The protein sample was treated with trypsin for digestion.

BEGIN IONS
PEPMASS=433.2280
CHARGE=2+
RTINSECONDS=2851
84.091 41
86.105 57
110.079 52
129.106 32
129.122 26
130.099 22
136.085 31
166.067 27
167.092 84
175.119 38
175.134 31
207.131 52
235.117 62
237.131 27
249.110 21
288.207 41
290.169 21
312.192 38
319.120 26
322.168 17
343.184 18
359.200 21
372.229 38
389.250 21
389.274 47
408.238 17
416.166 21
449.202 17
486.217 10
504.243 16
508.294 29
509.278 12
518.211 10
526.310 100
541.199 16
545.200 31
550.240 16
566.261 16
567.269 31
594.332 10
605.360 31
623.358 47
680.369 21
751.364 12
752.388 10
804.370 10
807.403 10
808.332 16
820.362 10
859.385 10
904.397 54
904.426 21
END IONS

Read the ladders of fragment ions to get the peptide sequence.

A neutral mass of 864.441 Da follows from the precursor at m/z 433.2280 with charge 2+.

With water plus a proton (19.018) as the starting point, the y ladder from the C-terminus reads:
y1 175.119: +156.101 = R
y2 288.207: +113.088 = L/I
y3 389.250: +101.043 = T
y4 526.310: +137.060 = H
y5 623.358: +97.048 = P
Going from the last y ion to the whole peptide (MH+): 242.09 = a gap that fits N + Q (order open)

These steps get as far as <gap 242.09>PHTLR, leaving the gaps open. Mass does not tell L from I, so L stands for either.

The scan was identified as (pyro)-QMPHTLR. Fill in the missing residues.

Gap 242.09 -> (pyro)-QM (242.073)
The peptide's calculated mass is 864.428 Da.

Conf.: confident
What each peak is: {"y1": 175.12, "y2": 288.21, "y3": 389.25, "y4": 526.31, "y5": 623.36, "y3-NH3": 372.23, "y4-H2O": 508.29, "y4-NH3": 509.28, "y5-H2O": 605.36}